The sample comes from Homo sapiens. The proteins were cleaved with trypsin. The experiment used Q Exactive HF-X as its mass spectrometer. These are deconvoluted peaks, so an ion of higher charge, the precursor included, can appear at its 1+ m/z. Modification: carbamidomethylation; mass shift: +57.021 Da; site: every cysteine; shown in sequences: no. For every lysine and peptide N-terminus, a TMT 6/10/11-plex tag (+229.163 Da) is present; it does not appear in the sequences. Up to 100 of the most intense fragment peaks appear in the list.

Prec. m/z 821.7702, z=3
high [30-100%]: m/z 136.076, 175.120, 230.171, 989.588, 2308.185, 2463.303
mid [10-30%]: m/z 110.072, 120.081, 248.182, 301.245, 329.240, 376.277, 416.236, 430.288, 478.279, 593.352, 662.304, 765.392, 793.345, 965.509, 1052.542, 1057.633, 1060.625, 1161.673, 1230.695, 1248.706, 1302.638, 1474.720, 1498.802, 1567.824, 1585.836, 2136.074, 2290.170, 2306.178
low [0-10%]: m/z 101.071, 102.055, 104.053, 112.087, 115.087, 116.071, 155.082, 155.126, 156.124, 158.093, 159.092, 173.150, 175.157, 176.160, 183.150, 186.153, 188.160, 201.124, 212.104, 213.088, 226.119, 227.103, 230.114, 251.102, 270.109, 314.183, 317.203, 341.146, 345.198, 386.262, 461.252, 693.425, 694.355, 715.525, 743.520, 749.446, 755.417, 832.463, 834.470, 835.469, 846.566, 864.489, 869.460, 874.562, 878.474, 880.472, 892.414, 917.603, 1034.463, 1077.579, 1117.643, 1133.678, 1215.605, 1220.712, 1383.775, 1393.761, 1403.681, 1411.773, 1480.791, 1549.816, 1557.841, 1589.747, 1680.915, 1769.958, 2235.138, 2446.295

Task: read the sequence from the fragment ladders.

The 3+ precursor ion, m/z 821.7702, has neutral mass 2462.289 Da.

Take water plus a proton (19.018) as the start and read the y series from the C-terminus:
y1 175.120: +156.102 = R
y? 478.279: +303.159 = perhaps F + R (order unknown)
y? 694.355: +216.076 = perhaps D + T, or E + S (order unknown)
y? 765.392: +71.037 = A
y? 878.474: +113.082 = L/I
y? 965.509: +87.035 = S
y? 1052.542: +87.033 = S
y? 1215.605: +163.063 = Y
y? 1302.638: +87.033 = S
y? 1403.681: +101.043 = T
y? 1474.720: +71.039 = A
y? 1589.747: +115.027 = D
What remains between the final y ion and the whole peptide (MH+)? 873.55 = an unassigned stretch

b series, N-terminal end first, starting from the mass of a proton (1.007):
b1 329.240: +328.233 = V with the terminal +229.16
b2 386.262: +57.022 = G
b3 743.520: +357.258 = K(+229.16)
b4 874.562: +131.042 = M
b5 989.588: +115.026 = D
b6 1060.625: +71.037 = A
b7 1161.673: +101.048 = T
b8 1248.706: +87.033 = S
b9 1411.773: +163.067 = Y
b10 1498.802: +87.029 = S
b11 1585.836: +87.034 = S
b13 1769.958: +184.122 = perhaps A + L/I (order unknown)

Reading, N- to C-terminus: VGKMDATSYSSLA{216.076}{303.159}R (unresolved stretches are given as masses). Mass does not tell L from I, so L stands for either.

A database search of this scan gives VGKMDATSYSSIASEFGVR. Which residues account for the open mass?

216.076 = SE (calculated 216.075)
303.159 = FGV (calculated 303.158)
The whole peptide comes to 2462.288 Da, against 2462.289 measured.

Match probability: 99%
Fragment annotation: 102.055 is imm E; 104.053 is imm M; 112.087 is imm R-NH3; 120.081 is imm F; 136.076 is imm Y; 158.093 is y1-NH3; 175.120 is y1; 201.124 is internal SI; 230.171 is cleaved tag; 251.102 is internal SY; 301.245 is a1; 314.183 is y3-NH3; 329.240 is b1; 386.262 is b2; 461.252 is y4-NH3; 478.279 is y4; 694.355 is y6; 715.525 is a3; 743.520 is b3; 765.392 is y7; 846.566 is a4; 874.562 is b4; 878.474 is y8; 965.509 is y9; 989.588 is b5; 1052.542 is y10; 1060.625 is b6; 1133.678 is a7; 1161.673 is b7; 1215.605 is y11; 1220.712 is a8; 1230.695 is b8-H2O; 1248.706 is b8; 1302.638 is y12; 1383.775 is a9; 1393.761 is b9-H2O; 1403.681 is y13; 1411.773 is b9; 1474.720 is y14; 1480.791 is b10-H2O; 1498.802 is b10; 1557.841 is a11; 1567.824 is b11-H2O; 1585.836 is b11; 1589.747 is y15; 1680.915 is b12-H2O; 1769.958 is b13; 2463.303 is prec